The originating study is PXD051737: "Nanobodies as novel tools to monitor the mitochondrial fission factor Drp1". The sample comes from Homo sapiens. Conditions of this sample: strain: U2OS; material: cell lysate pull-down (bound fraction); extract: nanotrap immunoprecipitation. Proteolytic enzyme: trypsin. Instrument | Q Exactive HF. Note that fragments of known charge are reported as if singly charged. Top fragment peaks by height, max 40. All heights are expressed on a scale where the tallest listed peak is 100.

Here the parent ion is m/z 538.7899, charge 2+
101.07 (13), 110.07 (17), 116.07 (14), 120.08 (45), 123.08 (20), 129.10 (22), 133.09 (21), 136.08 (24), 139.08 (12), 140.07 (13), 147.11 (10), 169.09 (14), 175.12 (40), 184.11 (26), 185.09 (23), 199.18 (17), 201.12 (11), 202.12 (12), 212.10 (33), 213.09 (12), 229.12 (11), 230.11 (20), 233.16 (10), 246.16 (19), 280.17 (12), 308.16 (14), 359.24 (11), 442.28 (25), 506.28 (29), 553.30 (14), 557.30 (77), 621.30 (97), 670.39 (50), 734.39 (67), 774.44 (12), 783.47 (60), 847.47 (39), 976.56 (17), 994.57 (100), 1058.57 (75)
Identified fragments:
- a(1), 101.07
- y(1), 175.12
- a(2), 202.12
- b(2)-H2O, 212.10
- b(2)-NH3, 213.09
- b(2), 230.11
- y(2), 246.16
- y(3), 359.24
- y(4)-CH4SO, 442.28
- y(4), 506.28
- b(5)-H2O, 553.30
- y(5)-CH4SO, 557.30
- y(5), 621.30
- y(6)-CH4SO, 670.39
- y(6), 734.39
- y(7)-CH4SO, 783.47
- y(7), 847.47
Possible identities:
- QTLLDM(ox)IAR (prob. 99%)
Theoretical neutral mass: 1075.5696 Da
Mass error: -4.0 ppm
Share of listed intensity explained: 53%
Bond coverage: 7 of 8
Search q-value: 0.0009
Protein's organism: Homo sapiens
Observed mass: 1075.565 Da